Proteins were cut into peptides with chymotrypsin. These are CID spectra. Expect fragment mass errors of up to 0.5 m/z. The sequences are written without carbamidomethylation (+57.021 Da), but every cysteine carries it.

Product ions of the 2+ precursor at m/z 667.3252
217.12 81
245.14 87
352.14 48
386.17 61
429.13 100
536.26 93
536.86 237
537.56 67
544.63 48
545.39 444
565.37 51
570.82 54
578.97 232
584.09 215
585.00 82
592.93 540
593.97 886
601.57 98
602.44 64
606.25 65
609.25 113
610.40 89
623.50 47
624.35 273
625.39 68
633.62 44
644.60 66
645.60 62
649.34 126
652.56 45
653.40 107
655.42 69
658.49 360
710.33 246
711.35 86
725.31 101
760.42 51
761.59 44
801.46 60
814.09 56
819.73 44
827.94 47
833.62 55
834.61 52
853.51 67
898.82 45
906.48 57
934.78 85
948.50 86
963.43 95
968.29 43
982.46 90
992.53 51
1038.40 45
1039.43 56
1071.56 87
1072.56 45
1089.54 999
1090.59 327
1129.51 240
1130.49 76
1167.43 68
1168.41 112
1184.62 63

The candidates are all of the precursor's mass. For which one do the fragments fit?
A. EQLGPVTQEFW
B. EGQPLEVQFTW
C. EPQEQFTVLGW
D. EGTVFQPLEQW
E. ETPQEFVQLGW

Option: A; peptide: EQLGPVTQEFW.

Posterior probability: 99%
Ion assignments:
ion	m/z
y2	352.14
y4	609.25
y5	710.33
y7	906.48
y8	963.43
b6	624.35
b7	725.31
b8	853.51
b9	982.46
b10	1129.51
b6-18	606.25
prec-18^2	658.49
b6+i	625.39
y5+i	711.35
b10+i	1130.49